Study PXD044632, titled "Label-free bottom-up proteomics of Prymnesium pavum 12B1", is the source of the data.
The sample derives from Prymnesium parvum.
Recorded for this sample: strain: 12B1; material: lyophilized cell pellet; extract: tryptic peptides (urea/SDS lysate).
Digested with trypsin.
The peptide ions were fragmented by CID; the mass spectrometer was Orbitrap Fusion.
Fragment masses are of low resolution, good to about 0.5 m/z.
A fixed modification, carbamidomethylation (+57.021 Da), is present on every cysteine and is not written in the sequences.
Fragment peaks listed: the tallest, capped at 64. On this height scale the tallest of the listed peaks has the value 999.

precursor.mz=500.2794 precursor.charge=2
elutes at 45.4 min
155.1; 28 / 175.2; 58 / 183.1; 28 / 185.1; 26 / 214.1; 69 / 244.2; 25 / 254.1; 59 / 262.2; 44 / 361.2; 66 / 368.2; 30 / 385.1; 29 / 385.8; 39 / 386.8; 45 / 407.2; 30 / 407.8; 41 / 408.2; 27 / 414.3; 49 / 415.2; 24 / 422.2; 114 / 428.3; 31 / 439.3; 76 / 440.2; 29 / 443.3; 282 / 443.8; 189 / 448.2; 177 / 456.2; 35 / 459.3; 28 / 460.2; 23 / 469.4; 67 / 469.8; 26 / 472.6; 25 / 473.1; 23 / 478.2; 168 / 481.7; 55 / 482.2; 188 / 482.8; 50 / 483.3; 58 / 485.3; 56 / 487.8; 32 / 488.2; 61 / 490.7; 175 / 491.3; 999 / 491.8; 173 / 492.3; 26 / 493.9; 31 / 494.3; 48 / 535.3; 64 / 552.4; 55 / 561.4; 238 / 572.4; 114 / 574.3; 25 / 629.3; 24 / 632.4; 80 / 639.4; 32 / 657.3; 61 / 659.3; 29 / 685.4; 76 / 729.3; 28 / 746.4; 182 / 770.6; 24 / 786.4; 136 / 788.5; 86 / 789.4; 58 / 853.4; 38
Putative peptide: GPVNALSVSR (near certain)
Chemical formula: C42H74N14O14 | Explained intensity: 45% | Bond coverage: 8 of 9 | Source protein: U3 small nucleolar RNA-interacting protein 2 (AB1Y20_011656, A0AB34IJN5) | Position in protein: 231-240 | Species: Prymnesium parvum | Measured neutral mass: 998.544 Da | Order taken from the database: G1-P2
Fragment matches: 155.1: b2 | 175.2: y1 | 244.2: y2-H2O | 254.1: b3 | 262.2: y2 | 361.2: y3 | 368.2: b4 | 422.2: b5-NH3 | 439.3: b5 | 440.2: b5 isotope | 448.2: y4 | 491.3: precursor-H2O²⁺ | 535.3: b6-NH3 | 552.4: b6 | 561.4: y5 | 632.4: y6 | 639.4: b7 | 729.3: y7-NH3 | 746.4: y7